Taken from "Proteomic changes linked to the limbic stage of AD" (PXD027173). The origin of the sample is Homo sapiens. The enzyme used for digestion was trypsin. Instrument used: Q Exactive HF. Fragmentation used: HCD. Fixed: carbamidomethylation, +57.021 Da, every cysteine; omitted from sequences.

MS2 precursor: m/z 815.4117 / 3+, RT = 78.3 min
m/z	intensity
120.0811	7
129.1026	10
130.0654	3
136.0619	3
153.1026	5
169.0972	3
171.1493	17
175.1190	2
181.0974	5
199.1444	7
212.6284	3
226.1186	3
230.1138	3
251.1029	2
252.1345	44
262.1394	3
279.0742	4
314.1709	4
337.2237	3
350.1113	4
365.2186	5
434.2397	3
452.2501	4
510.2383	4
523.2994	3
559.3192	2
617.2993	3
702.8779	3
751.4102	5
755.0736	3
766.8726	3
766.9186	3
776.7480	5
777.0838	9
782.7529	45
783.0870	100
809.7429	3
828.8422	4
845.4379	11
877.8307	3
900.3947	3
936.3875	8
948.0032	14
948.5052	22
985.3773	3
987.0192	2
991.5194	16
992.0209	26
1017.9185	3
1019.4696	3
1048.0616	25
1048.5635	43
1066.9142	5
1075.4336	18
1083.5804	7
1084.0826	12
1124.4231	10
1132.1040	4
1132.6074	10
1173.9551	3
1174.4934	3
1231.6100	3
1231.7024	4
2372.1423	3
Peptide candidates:
- T(ph)PALSPQRPLTTQQPQSGTLKD (0.90)
Molecular formula: C101H171N30O38P; Precursor mass error: +1.0 ppm; Cleavages seen: 7 of 21; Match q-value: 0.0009; Source protein: Synapsin-2 (SYN2, Q92777); Location: 421-442; Species: Homo sapiens; Peptide ends: one end was not made by the enzyme; Order taken from the database: P6-Q14, P15-L20, K21-D22
What each peak is:
120.0811	7	none
129.1026	10	none
130.0654	3	none
136.0619	3	none
153.1026	5	none
169.0972	3	none
171.1493	17	none
175.1190	2	none
181.0974	5	b2-98
199.1444	7	none
212.6284	3	none
226.1186	3	none
230.1138	3	none
251.1029	2	none
252.1345	44	b3-98
262.1394	3	y2
279.0742	4	b2
314.1709	4	none
337.2237	3	none
350.1113	4	b3
365.2186	5	b4-98
434.2397	3	none
452.2501	4	b5-98
510.2383	4	none
523.2994	3	none
559.3192	2	none
617.2993	3	none
702.8779	3	none
751.4102	5	b14-98(2+)
755.0736	3	y21(3+)
766.8726	3	none
766.9186	3	none
776.7480	5	none
777.0838	9	none
782.7529	45	prec-98(3+)
783.0870	100	prec-98(3+) M+1
809.7429	3	prec-17(3+)
828.8422	4	none
845.4379	11	y8
877.8307	3	none
900.3947	3	none
936.3875	8	none
948.0032	14	y17(2+)
948.5052	22	y17(2+) M+1
985.3773	3	none
987.0192	2	none
991.5194	16	y18(2+)
992.0209	26	y18(2+) M+1
1017.9185	3	none
1019.4696	3	none
1048.0616	25	y19(2+)
1048.5635	43	y19(2+) M+1
1066.9142	5	none
1075.4336	18	none
1083.5804	7	y20(2+)
1084.0826	12	y20(2+) M+1
1124.4231	10	none
1132.1040	4	y21(2+)
1132.6074	10	y21(2+) M+1
1173.9551	3	none
1174.4934	3	none
1231.6100	3	none
1231.7024	4	none
2372.1423	3	none